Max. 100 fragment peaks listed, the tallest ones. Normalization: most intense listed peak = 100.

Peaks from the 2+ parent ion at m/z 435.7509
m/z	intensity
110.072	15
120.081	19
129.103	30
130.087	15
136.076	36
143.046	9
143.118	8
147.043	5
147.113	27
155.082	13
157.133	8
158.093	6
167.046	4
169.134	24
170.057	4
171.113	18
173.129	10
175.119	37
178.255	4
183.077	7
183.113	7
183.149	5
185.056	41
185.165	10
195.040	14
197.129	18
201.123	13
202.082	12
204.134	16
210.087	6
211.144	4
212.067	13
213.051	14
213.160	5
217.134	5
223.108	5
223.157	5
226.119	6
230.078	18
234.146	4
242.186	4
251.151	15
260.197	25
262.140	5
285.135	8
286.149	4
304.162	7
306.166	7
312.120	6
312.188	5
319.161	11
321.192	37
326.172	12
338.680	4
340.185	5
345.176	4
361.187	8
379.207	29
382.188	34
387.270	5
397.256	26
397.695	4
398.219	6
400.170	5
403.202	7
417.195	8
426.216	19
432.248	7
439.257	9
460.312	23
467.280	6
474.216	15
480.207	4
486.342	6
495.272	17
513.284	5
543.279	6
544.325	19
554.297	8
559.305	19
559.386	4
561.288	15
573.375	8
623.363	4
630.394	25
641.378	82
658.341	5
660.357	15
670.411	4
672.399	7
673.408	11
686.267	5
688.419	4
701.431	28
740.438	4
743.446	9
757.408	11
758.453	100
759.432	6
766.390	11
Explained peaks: 147.113 y1 +K, 204.134 y2 +G, 319.161 y3 +D, 432.248 y4 +I, 561.288 y5 +E, 660.357 y6 +V, 757.408 y7 +P, 379.207 y7^2+, 211.144 b2 +LP, 439.257 b4 +VE, 129.103 y1-H2O, 130.087 y1-NH3, 543.279 y5-H2O, 183.149 a2
Leading candidate: LPVEIDGK [strong]
Modifications: none | Elemental formula: C39H67N9O13 | Mass error: +1.6 ppm | Intensity explained: 15% | Cleavages seen: 7 of 7 | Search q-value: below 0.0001 | Residues whose order the peaks leave open: none
Likely also present: IGAGSVVLR (2+), giving 171.113 b2, 175.119 y1, 387.270 y3, 486.342 y4, 573.375 y5, 630.394 y6, 701.431 y7, 758.453 y8

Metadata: Taxonomy: Moorella thermoacetica ATCC 39073. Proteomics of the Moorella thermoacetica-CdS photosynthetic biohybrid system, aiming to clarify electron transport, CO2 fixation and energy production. Conditions of this sample: strain: ATCC 39073. Protease used: trypsin. The measurements used Orbitrap Fusion Lumos as the mass spectrometer and HCD for fragmentation.